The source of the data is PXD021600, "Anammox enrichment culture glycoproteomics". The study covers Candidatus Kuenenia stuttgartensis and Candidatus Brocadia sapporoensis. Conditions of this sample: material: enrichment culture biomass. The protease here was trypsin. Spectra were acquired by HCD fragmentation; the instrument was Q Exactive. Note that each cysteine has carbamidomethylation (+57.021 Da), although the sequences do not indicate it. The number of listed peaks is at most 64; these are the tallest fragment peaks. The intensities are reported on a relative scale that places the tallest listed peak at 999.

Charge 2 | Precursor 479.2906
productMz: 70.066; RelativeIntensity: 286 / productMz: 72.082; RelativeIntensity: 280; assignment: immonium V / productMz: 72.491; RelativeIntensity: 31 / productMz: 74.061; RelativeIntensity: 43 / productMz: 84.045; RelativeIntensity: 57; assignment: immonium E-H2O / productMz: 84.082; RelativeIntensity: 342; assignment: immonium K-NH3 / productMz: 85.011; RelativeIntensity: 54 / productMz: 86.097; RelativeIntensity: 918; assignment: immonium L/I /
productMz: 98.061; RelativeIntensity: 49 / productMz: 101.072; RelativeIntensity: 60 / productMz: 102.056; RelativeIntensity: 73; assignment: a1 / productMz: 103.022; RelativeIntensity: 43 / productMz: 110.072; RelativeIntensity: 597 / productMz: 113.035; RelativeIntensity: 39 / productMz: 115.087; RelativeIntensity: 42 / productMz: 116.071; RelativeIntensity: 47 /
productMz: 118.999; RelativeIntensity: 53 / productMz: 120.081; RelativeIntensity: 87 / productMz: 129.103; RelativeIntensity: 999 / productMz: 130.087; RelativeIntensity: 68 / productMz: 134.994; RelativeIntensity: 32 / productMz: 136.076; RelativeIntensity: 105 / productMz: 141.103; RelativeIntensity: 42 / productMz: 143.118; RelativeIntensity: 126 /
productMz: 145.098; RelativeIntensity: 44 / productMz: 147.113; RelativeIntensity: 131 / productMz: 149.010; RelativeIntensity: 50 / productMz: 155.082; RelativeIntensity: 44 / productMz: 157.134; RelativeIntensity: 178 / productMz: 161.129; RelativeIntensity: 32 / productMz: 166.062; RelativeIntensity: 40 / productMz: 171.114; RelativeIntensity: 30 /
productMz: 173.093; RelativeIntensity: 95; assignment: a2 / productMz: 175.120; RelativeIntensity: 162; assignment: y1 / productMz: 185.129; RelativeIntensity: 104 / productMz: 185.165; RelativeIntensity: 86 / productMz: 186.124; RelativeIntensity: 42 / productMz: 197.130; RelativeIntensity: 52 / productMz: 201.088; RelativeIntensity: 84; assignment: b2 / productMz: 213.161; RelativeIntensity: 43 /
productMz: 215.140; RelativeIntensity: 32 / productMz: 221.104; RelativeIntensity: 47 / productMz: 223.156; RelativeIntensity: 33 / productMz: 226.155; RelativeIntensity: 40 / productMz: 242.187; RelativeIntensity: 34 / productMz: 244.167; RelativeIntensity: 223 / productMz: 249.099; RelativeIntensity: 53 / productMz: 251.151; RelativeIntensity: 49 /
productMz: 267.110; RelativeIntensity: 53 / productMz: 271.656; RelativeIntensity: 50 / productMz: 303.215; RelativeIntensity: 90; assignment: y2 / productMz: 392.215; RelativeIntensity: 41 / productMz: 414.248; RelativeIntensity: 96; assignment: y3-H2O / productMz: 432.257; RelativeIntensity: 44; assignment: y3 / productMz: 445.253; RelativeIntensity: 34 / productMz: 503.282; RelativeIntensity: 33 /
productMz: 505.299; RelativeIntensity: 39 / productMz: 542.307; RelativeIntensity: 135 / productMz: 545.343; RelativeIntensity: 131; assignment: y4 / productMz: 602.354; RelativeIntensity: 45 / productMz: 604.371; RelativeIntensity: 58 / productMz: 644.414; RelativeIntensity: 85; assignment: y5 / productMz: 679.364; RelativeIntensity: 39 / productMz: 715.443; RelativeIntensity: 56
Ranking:
1. EALVLEKR | near certain, 99%
PTMs: none | Precursor mass error: +1.2 ppm | Bond coverage: 6 of 7 | Precursor neutral mass: 956.567 Da | Residues whose order the peaks leave open: E1-A2